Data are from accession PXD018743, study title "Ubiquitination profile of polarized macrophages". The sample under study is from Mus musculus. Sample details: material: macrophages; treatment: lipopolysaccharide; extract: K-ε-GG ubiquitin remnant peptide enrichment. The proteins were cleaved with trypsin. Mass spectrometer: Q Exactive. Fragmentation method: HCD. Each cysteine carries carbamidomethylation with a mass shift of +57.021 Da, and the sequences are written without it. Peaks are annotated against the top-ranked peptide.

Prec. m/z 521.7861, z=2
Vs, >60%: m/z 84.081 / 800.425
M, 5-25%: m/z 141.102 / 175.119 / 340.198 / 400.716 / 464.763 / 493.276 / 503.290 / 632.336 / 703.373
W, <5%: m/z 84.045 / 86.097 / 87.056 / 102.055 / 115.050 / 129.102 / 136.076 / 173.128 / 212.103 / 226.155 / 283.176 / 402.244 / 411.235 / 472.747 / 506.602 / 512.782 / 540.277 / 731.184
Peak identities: immonium E-18 (84.045) | immonium L/I (86.097) | immonium N (87.056) | immonium E (102.055) | y(1) (175.119) | b(2) (340.198) | y(7)^2 (400.716) | y(3) (402.244) | b(3) (411.235) | y(4) (503.290) | prec-18^2 (512.782) | b(4) (540.277) | y(5) (632.336) | y(6) (703.373) | y(7) (800.425)
Ranking:
* K(+114.04)PAETNLR	0.99
Modifications: a diglycine remnant of ubiquitin on K1; Formula: C43H75N15O15; Calculated monoisotopic mass: 1041.5567 Da; Precursor mass error: +0.9 ppm; Intensity explained: 53%; Backbone bonds with an ion: 6 of 7